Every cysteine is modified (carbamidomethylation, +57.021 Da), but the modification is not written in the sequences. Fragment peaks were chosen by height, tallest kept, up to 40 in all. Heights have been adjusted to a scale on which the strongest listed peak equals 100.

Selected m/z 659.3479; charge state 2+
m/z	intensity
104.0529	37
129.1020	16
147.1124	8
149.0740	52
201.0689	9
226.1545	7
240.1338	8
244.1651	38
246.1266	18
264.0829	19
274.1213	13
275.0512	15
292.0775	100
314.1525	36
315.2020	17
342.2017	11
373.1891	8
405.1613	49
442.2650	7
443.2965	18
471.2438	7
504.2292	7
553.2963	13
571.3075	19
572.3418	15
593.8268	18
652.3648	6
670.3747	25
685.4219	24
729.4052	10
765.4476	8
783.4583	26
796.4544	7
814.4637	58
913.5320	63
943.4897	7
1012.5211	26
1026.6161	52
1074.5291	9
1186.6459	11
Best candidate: MCLVEIEKAPK, probability 99%
Theoretical neutral mass: 1316.6832 Da; Precursor error: -1.5 ppm; Bond coverage: 10 of 10; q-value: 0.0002; Precursor neutral mass: 1316.681 Da; Order taken from the database: none
Marked peaks: 104.0529 immonium M; 129.1020 y1-H2O; 147.1124 y1; 226.1545 y2-H2O; 244.1651 y2; 246.1266 int(CL-CO); 264.0829 a2; 274.1213 int(CL); 292.0775 b2; 315.2020 y3; 342.2017 int(LVE); 373.1891 int(CLV); 405.1613 b3; 442.2650 int(IEKA); 443.2965 y4; 471.2438 int(VEIE); 504.2292 b4; 572.3418 y5; 593.8268 y10^2; 685.4219 y6; 796.4544 y7-H2O; 814.4637 y7; 913.5320 y8; 1026.6161 y9; 1074.5291 b9; 1186.6459 y10

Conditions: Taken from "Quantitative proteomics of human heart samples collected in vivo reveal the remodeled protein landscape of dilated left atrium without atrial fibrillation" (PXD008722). The sample was taken from Homo sapiens. Experimental condition: material: right atrium biopsy; clinical group: mitral valve regurgitation; fraction: 11. Protein cleavage by trypsin. Instrument and fragmentation method: Q Exactive, HCD.